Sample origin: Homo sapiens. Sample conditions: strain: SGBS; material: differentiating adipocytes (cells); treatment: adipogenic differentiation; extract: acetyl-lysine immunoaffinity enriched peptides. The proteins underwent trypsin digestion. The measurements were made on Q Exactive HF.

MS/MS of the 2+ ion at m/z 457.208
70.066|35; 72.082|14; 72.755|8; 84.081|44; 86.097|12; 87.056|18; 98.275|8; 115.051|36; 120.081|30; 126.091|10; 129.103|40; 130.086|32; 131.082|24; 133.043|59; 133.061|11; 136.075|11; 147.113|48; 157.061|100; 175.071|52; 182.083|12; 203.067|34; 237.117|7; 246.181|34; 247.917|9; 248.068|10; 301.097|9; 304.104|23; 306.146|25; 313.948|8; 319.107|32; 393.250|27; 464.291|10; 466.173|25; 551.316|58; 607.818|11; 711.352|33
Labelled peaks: 72.082 [imm. V], 84.081 [imm. K-17], 120.081 [imm. F], 129.103 [y1-18], 130.086 [y1-17], 133.043 [imm. C(cam)], 147.113 [y1], 175.071 [a2], 203.067 [b2], 246.181 [y2], 301.097 [internal C[Carbamidomethyl]SA-18], 306.146 [internal SAF], 319.107 [internal C[Carbamidomethyl]SA], 393.250 [y3], 464.291 [y4], 466.173 [internal C[Carbamidomethyl]SAF], 551.316 [y5], 711.352 [y6]
Potential peptides: {"SDC[Carbamidomethyl]SAFVK": "99%"}
Modified residues: carbamidomethylation on C3
Chemical formula: C38H60N10O14S
Calculated monoisotopic mass: 912.4011 Da
Cleavages seen: 6 of 7
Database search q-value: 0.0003
Organism: Homo sapiens
Precursor neutral mass: 912.401 Da
Residues the ladder does not order: S1-D2